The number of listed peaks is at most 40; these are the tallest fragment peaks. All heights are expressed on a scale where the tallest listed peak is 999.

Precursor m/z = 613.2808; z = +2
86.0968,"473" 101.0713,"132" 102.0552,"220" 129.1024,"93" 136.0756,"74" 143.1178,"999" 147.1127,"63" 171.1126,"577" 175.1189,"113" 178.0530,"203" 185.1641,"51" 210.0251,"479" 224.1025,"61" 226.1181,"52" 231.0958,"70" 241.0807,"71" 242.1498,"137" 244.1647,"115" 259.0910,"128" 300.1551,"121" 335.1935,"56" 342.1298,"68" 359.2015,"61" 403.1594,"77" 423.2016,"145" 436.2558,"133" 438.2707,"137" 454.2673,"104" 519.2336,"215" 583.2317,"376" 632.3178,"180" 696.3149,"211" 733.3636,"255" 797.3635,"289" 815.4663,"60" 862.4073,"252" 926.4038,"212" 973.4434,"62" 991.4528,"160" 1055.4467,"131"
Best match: GLEETLC[Carbamidomethyl]TM[Oxidation]R - very strong
Mods: carbamidomethylation on C7 and oxidation on M9; Calculated mass: 1224.5479 Da; Error: -0.7 ppm; Cleavages seen: 7 of 9; Source protein: 12S seed storage protein CRB (CRB, P15456); Protein positions: 270-279; Organism: Arabidopsis thaliana; Neutral mass: 1224.547 Da; Termini: one end was not made by the enzyme
Labelled peaks: 175.1189: y1 | 423.2016: y3 | 583.2317: y4 | 696.3149: y5 | 797.3635: y6 | 926.4038: y7 | 1055.4467: y8 | 171.1126: b2 | 300.1551: b3 | 359.2015: y3-CH4SO | 519.2336: y4-CH4SO | 632.3178: y5-CH4SO | 733.3636: y6-CH4SO | 862.4073: y7-CH4SO | 991.4528: y8-CH4SO | 143.1178: a2 | 231.0958: int(ET) | 241.0807: int(EE-H2O) | 259.0910: int(EE) | 86.0968: imm. L/I | 102.0552: imm. E

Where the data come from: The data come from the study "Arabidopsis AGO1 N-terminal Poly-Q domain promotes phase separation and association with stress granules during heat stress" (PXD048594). The sample comes from Arabidopsis thaliana. The sample: material: seedlings, GFP immunoprecipitate. The proteins had been digested by trypsin. Analysis was carried out on Q Exactive Plus.